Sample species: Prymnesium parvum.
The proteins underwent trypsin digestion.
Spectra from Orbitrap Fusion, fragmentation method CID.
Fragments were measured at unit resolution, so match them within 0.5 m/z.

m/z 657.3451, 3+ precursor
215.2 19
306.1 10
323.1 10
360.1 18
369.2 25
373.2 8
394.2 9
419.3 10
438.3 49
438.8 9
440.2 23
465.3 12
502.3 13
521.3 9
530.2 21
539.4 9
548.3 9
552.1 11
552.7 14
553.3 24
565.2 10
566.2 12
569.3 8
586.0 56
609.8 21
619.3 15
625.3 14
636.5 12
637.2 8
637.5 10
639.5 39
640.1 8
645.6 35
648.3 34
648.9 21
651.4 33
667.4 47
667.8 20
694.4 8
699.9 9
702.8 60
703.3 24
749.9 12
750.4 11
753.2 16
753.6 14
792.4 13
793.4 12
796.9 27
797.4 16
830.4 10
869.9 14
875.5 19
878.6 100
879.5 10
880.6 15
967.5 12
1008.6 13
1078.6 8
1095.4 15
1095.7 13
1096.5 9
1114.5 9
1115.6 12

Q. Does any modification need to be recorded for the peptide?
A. No, there is none to report.

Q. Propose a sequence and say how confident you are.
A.
1) LTYSTADNTKPPQLAPPR [0.99]

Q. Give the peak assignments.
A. 215.2 = b2; 360.1 = b3-H2O; 369.2 = y3; 438.3 = y8++; 440.2 = y4; 465.3 = b4; 502.3 = y9++; 539.4 = b10-H2O++; 548.3 = b10++ or b5-H2O; 552.7 = y10++; 553.3 = y5; 566.2 = b5; 586.0 = y16+++; 609.8 = y11++; 636.5 = b12-H2O++; 645.6 = b12++; 651.4 = precursor-H2O+++; 667.4 = y12++; 702.8 = y13++; 753.6 = y14++; 792.4 = b15-H2O++; 796.9 = y15++; 875.5 = y8; 878.6 = y16++

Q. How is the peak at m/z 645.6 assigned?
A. The peak at m/z 645.6 is the ion b12++, which here means the first 12 residues (LTYSTADNTKPP), charge 2+.